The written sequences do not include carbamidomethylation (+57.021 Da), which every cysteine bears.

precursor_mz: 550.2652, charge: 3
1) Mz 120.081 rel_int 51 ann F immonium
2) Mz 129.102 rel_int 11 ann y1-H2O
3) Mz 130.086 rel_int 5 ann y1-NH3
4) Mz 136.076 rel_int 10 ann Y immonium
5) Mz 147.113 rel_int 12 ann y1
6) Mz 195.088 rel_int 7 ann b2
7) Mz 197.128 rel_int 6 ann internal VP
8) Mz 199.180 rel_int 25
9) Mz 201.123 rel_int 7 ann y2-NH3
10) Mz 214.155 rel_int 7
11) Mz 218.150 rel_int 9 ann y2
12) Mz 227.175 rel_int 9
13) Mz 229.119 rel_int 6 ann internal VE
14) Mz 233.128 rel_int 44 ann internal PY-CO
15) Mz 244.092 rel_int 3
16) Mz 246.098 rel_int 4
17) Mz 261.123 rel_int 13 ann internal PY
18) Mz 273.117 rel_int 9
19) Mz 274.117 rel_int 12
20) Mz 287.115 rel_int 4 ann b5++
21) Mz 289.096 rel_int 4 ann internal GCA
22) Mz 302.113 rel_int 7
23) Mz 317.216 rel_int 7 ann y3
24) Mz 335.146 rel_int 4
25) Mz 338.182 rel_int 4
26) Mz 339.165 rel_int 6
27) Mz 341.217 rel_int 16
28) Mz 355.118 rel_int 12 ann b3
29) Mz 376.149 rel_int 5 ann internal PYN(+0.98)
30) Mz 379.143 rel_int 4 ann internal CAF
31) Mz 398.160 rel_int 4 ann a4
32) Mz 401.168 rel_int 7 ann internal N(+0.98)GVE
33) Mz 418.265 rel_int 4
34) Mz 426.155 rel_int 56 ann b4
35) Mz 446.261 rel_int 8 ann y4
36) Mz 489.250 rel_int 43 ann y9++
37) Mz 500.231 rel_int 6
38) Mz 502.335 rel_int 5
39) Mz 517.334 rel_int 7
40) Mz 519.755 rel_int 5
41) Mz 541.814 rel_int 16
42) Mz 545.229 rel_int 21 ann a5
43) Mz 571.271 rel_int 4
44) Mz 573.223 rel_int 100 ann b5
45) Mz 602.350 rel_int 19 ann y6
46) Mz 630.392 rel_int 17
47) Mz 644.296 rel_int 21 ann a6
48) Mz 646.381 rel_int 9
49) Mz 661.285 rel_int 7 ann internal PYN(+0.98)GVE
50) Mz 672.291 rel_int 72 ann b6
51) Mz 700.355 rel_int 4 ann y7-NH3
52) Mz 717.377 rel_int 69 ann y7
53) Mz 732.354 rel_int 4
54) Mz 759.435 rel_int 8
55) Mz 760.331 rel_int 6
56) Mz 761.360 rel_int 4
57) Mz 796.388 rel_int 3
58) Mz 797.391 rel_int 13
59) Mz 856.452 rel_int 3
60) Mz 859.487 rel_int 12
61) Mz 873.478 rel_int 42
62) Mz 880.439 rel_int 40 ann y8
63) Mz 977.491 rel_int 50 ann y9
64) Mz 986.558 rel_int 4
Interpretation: HGCAFVPYN(+0.98)GVEVAK (confident)
PTMs: deamidation on N9
Bonds covered: 12 of 14
From protein: Uncharacterized protein (NEZAVI_LOCUS11862, A0A9P0HJN3)
Protein positions: 69-83
Species: Nezara viridula
Measured neutral mass: 1647.774 Da

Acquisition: The sample was sourced from Nezara viridula. Conditions of this sample: material: salivary glands; sex and stage: mature female; extract: soluble protein extract, trypsin digest. Digested with trypsin. Acquired on Q Exactive Plus.